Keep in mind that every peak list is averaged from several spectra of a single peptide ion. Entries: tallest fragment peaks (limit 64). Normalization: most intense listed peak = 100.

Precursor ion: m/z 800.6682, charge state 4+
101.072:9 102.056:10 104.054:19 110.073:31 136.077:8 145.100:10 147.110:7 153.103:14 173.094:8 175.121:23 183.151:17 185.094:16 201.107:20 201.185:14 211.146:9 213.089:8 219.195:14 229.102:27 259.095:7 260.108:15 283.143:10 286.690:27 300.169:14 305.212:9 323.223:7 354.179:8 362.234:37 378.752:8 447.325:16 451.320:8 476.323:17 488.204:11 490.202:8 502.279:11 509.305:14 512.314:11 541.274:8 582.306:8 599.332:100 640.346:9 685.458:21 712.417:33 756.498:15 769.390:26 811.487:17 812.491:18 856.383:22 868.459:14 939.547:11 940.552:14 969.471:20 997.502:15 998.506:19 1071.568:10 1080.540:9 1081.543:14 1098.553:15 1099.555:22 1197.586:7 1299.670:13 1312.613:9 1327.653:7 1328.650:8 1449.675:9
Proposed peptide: (itraq8)-GIPIATTTAVALAEHHDLDLPYC(cam)FNR
Est. probability: 0.90
Modifications: an iTRAQ 8-plex tag on the N-terminus and carbamidomethylation on C23
Elemental formula: C136[13C]7H223N38[15N]O42S
Intensity explained: 24%
Bonds covered: 9 of 25
Organism: Escherichia coli
Residues whose order the peaks leave open: I2-I4, T6-H15, L18-D19, P21-N25
Explained peaks:
101.072 9 ?
102.056 10 immonium E
104.054 19 ?
110.073 31 immonium H
136.077 8 immonium Y
145.100 10 ?
147.110 7 ?
153.103 14 ?
173.094 8 ?
175.121 23 y1
183.151 17 ?
185.094 16 ?
201.107 20 ?
201.185 14 ?
211.146 9 ?
213.089 8 ?
219.195 14 ?
229.102 27 ?
259.095 7 ?
260.108 15 ?
283.143 10 ?
286.690 27 ?
300.169 14 ?
305.212 9 whole tag
323.223 7 ?
354.179 8 ?
362.234 37 b1
378.752 8 ?
447.325 16 a2
451.320 8 ?
476.323 17 ?
488.204 11 ?
490.202 8 ?
502.279 11 ?
509.305 14 ?
512.314 11 ?
541.274 8 ?
582.306 8 ?
599.332 100 ?
640.346 9 ?
685.458 21 b4
712.417 33 ?
756.498 15 b5
769.390 26 ?
811.487 17 ?
812.491 18 ?
856.383 22 y6
868.459 14 ?
939.547 11 ?
940.552 14 ?
969.471 20 y7
997.502 15 ?
998.506 19 ?
1071.568 10 ?
1080.540 9 ?
1081.543 14 ?
1098.553 15 ?
1099.555 22 ?
1197.586 7 y9
1299.670 13 ?
1312.613 9 y10
1327.653 7 ?
1328.650 8 ?
1449.675 9 y11

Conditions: The biological material was derived from Escherichia coli. Note that fragmentation was by HCD.